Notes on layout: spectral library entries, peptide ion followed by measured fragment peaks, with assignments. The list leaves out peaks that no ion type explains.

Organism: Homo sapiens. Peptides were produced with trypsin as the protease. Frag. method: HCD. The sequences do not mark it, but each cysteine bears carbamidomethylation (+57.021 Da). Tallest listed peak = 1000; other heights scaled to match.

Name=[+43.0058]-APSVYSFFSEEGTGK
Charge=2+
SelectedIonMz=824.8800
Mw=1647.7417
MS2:
> 120.0810=194 "imm. F"
> 129.1022=172 "y1-H2O"
> 136.0756=210 "imm. Y"
> 147.1131=103 "y1"
> 157.0971=57 "PS-CO internal"
> 167.0815=172 "PS-H2O internal"
> 185.0917=356 "PS internal"
> 204.1337=168 "y2"
> 212.1030=101 "b2"
> 216.0978=130 "GTG internal"
> 266.1497=470 "PSV-H2O internal"
> 281.1248=302 "b3-H2O"
> 284.1602=288 "PSV internal"
> 299.1349=103 "b3"
> 362.2032=169 "y4"
> 380.1925=370 "b4-H2O"
> 398.2048=125 "b4"
> 447.2249=179 "PSVY internal"
> 491.2463=138 "y5"
> 620.2877=147 "y6"
> 707.3198=318 "y7"
> 758.8504=111 "y14-H2O^2"
> 759.3570=114 "y14-H2O^2 13C"
> 767.8564=684 "y14^2"
> 854.3868=400 "y8"
> 1001.4567=351 "y9"
> 1088.4906=669 "y10"
> 1251.5497=1000 "y11"
> 1350.6239=156 "y12"
> 1437.6632=154 "y13"
//
Certainty: firm, 99%

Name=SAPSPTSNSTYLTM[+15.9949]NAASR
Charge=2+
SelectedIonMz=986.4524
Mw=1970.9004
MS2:
> 157.0968=21 "PS-CO internal"
> 159.0764=17 "b2"
> 175.1196=85 "y1"
> 185.0920=115 "PS internal"
> 262.1520=35 "y2"
> 325.1538=22 "b4-H2O"
> 333.1903=69 "y3"
> 343.1651=61 "b4"
> 383.1922=33 "PSPT internal"
> 518.2704=24 "y5"
> 665.3073=36 "y6"
> 766.3502=146 "y7"
> 806.3818=36 "y15-H2O^2"
> 806.8767=89 "y15-NH3^2"
> 815.3785=553 "y15^2"
> 858.9024=23 "y16^2"
> 875.4233=172 "y17-CH4SO^2"
> 879.4378=157 "y8"
> 898.4189=90 "y17-H2O^2"
> 898.9077=135 "y17-NH3^2"
> 907.4221=1000 "y17^2"
> 930.4284=20 "b10"
> 942.9515=35 "y18^2"
> 954.4676=23 "prec-CH4SO^2"
> 1042.4960=137 "y9"
> 1143.5394=111 "y10"
> 1188.5665=20 "b12-H2O"
> 1230.5894=105 "y11"
> 1344.6273=128 "y12"
> 1431.6682=82 "y13"
> 1629.7540=197 "y15"
> 1716.7928=36 "y16"
> 1717.7897=71 "y16 13C"
//
Certainty: good, 90%